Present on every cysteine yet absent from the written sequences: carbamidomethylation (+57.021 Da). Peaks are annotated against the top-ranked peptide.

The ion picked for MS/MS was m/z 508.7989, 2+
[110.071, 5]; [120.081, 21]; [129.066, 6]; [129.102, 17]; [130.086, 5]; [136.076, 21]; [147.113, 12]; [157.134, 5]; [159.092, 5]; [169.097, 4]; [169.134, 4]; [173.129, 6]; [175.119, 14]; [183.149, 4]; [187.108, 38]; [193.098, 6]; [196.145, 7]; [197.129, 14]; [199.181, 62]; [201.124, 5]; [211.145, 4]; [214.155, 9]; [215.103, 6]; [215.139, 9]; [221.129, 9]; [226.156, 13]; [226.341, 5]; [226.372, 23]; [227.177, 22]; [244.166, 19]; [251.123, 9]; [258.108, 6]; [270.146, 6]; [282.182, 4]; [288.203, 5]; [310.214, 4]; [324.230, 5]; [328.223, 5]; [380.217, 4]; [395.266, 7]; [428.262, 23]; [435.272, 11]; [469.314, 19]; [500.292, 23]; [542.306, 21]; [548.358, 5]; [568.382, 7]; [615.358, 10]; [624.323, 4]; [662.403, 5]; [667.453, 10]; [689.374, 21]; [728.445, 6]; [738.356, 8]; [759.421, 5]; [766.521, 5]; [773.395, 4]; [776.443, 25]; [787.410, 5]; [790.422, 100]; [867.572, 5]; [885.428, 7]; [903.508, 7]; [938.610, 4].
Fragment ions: immonium F at 120.081 | int(PV-28) at 169.134 | y1 at 175.119 | int(PV) at 197.129 | a2 at 199.181 | int(IT) at 215.139 | b2 at 227.177 | b3-18 at 310.214 | b3 at 328.223 | y4 at 428.262 | y5 at 542.306 | y6 at 689.374 | y7-17 at 773.395 | y7 at 790.422 | y8 at 903.508
Top hit: LITFNPVGR [0.99]
Modified residues: none | Matched intensity: 43% | Observed mass: 1015.583 Da | Cleavage: one end was not made by the enzyme

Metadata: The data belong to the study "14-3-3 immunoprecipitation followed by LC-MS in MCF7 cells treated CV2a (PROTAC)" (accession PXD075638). Sampled organism(s): Homo sapiens. Conditions of this sample: strain: MCF7; material: cells; extract: pan-14-3-3 immunoprecipitation. The digest was prepared with trypsin. Instrument = Orbitrap Exploris 480; fragmentation = HCD.